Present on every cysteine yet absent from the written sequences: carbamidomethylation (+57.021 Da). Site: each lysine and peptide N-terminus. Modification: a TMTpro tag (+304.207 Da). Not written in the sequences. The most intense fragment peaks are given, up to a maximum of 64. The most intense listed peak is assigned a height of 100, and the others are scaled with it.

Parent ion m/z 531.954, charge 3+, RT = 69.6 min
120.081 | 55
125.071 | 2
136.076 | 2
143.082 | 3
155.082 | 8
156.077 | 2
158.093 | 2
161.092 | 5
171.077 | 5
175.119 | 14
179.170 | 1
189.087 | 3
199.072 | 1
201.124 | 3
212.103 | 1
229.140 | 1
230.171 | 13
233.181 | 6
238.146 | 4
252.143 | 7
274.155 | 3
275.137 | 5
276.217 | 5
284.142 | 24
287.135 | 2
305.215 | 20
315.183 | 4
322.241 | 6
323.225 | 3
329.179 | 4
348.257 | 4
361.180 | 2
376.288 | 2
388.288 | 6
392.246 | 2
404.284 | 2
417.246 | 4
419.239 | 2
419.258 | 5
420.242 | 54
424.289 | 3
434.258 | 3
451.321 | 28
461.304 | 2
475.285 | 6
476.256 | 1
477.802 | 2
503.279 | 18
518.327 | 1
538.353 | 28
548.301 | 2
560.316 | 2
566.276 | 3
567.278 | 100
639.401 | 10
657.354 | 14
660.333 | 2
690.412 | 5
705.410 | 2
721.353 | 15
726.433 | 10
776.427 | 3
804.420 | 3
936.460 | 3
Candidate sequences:
1) DM[+15.9949]PGFSTSK, firm
PTMs: oxidation on M2; Calculated monoisotopic mass: 1592.8365 Da; Share of listed intensity explained: 66%; Bond coverage: 7 of 8; Protein: Isovaleryl-CoA dehydrogenase, mitochondrial (Ivd, P12007); Residues: 231-239; Species: Rattus norvegicus; Precursor neutral mass: 1592.840 Da; Order not shown by the fragments: P3-G4
Identified fragments: b2 at 567.278 | imm F at 120.081 | b1 at 420.242 | y1 at 451.321 | y2 at 538.353 | tag ion at 305.215 | b2-CH4SO at 503.279 | b4 at 721.353 | b4-CH4SO at 657.354 | y4 at 726.433 | y3 at 639.401 | int PG at 155.082 | int ST-H2O at 171.077 | int ST-CO at 161.092 | int ST at 189.087 | b5-CH4SO at 804.420 | a1 at 392.246

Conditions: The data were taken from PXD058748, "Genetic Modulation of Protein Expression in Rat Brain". The sample originates from Rattus norvegicus. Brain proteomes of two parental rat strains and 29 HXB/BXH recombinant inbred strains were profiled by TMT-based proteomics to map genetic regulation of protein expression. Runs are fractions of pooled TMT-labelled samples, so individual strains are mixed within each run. Sample conditions: material: whole brain. The proteins were cleaved with trypsin. Precursors were fragmented using HCD; instrument: Orbitrap Fusion.